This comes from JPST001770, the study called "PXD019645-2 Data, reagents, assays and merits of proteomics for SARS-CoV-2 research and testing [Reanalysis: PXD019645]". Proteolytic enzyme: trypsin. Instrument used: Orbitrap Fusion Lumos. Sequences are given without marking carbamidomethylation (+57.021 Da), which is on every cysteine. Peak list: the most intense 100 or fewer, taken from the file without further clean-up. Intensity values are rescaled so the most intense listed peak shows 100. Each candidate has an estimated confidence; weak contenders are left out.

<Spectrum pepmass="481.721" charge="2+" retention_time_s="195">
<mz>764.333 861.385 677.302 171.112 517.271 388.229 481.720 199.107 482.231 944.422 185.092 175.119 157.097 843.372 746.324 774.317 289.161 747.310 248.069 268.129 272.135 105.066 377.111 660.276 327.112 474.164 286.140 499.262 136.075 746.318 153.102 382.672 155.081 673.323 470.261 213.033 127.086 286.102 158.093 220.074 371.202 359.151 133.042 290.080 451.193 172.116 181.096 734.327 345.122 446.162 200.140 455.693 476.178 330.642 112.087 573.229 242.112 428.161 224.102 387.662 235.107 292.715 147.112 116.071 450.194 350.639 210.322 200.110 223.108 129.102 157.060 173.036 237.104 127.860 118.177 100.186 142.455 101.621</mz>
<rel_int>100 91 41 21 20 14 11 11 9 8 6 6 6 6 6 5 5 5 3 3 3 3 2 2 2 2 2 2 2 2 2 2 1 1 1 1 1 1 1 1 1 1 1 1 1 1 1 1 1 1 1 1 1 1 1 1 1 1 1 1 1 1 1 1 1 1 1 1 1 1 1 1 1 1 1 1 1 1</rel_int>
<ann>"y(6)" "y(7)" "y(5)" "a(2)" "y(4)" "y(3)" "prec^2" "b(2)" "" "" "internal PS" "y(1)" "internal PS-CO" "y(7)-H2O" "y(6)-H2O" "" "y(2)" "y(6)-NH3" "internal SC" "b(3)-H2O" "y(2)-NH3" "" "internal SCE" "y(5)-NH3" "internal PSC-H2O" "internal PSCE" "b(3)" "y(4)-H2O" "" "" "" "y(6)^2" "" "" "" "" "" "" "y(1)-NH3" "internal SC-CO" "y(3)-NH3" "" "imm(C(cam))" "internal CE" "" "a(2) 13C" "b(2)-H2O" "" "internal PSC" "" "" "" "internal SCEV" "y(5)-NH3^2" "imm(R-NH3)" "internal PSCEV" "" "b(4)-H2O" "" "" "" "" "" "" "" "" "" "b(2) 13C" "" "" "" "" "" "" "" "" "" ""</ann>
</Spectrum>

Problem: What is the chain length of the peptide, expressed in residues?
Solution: Residues: 8.

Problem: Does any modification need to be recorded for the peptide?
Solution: The answer is no.

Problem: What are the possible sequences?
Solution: TPSCEVNR
Probability: 99%

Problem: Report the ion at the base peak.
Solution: m/z 764.333: y(6), the last 6 residues (SCEVNR), charge 1+.